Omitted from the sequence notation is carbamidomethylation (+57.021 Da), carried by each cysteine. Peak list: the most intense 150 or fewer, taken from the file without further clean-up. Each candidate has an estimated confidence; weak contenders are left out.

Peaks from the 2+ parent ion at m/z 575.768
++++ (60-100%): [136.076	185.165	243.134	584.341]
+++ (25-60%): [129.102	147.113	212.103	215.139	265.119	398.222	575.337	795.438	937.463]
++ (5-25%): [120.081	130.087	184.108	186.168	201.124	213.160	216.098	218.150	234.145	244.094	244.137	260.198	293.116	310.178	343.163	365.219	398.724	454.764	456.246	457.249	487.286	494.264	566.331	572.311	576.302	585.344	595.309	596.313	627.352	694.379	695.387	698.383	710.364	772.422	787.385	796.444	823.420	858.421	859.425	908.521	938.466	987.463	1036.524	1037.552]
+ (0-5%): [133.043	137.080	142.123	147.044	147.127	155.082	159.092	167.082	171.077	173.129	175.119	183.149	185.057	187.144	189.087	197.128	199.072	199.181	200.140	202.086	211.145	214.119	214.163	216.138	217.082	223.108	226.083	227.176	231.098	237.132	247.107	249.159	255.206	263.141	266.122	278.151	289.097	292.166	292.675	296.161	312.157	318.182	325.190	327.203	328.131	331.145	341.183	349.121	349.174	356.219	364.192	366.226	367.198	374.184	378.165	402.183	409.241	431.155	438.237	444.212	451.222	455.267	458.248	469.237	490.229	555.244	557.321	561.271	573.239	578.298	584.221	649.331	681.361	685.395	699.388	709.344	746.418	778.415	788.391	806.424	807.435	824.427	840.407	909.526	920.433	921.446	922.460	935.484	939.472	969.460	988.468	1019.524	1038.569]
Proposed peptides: {"YEACGIFYK": "99%"}
Share of listed intensity explained: 24%
Bond coverage: 7 of 8
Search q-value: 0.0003
Order not shown by the fragments: G5-I6
Marked peaks: [(147.113, "y1"), (310.178, "y2"), (457.249, "y3"), (627.352, "y5"), (787.385, "y6"), (858.421, "y7"), (987.463, "y8"), (293.116, "b2"), (129.102, "y1-H2O"), (130.087, "y1-NH3"), (292.166, "y2-H2O"), (969.460, "y8-H2O"), (265.119, "a2"), (289.097, "internal ACG"), (318.182, "internal GIF"), (331.145, "internal CGI"), (402.183, "internal ACGI"), (120.081, "F immonium"), (133.043, "C(cam) immonium"), (136.076, "Y immonium"), (137.080, "Y immonium 13C"), (266.122, "a2 13C"), (458.248, "y3 13C"), (788.391, "y6 13C"), (859.425, "y7 13C"), (988.468, "y8 13C")]
Likely also present: IELPNPPTAAK/2 at m/z 575.83, with y2 218.150, b2 243.134, b3 356.219, y5 487.286, y6 584.341, y7 698.383, y8 795.438, y9 908.521

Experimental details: Cleavage enzyme: trypsin. Fragmentation was done with HCD.